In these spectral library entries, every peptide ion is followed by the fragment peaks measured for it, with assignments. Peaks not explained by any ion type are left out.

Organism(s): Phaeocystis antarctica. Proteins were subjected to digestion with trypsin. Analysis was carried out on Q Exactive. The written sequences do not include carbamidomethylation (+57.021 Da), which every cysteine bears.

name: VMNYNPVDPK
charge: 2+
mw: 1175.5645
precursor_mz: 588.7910
mz_values: [84.08, 87.06, 104.05, 129.10, 130.09, 136.08, 147.11, 203.12, 226.16, 231.12, 244.17, 312.16, 359.19, 392.16, 426.20, 555.32, 946.46]
intensity_values: [72, 18, 48, 86, 32, 55, 59, 77, 16, 19, 100, 31, 12, 11, 13, 29, 12]
ion: ["immonium K-NH3", "immonium N", "immonium M", "y1-H2O", "y1-NH3", "immonium Y", "y1", "a2", "y2-H2O", "b2", "y2", "PVD internal", "y3", "NYN internal", "NPVD internal", "y5", "y8"]
Match probability: 0.99

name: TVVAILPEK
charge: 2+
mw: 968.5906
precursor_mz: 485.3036
mz_values: [70.07, 72.08, 74.06, 84.05, 84.08, 86.10, 102.06, 129.10, 130.09, 143.12, 147.11, 157.13, 171.11, 173.13, 185.13, 199.11, 199.18, 201.12, 227.10, 227.18, 284.20, 373.21, 670.41, 769.48]
intensity_values: [92, 81, 16, 11, 23, 100, 6, 30, 13, 7, 23, 5, 10, 99, 5, 3, 6, 34, 7, 4, 10, 43, 7, 10]
ion: ["immonium P", "immonium V", "a1", "immonium E-H2O", "immonium K-NH3", "immonium L/I", "immonium E", "y1-H2O", "y1-NH3", "VA-CO internal", "y1", "AI-CO internal", "VA internal", "a2", "AI internal", "PE-CO internal", "IL-CO internal", "b2", "PE internal", "IL internal", "VAI internal", "y3", "y6", "y7"]
Match probability: 0.98